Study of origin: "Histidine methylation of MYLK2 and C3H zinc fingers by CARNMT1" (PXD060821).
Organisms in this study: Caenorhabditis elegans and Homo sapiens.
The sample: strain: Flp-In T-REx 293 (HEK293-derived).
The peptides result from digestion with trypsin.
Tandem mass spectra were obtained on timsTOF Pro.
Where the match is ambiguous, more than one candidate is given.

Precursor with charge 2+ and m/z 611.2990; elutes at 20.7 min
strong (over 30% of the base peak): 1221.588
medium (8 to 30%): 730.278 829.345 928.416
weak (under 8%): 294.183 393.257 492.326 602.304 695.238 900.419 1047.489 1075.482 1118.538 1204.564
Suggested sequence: [+42.0106]-RWDDDVVFK - 0.70
Annotated peaks: 1221.59 [prec]; 928.42 [b7]; 829.35 [b6]; 730.28 [b5]; 1075.48 [b8]; 900.42 [a7]; 294.18 [y2]; 1047.49 [a8]; 393.26 [y3]; 602.30 [prec-H2O^2]; 492.33 [y4]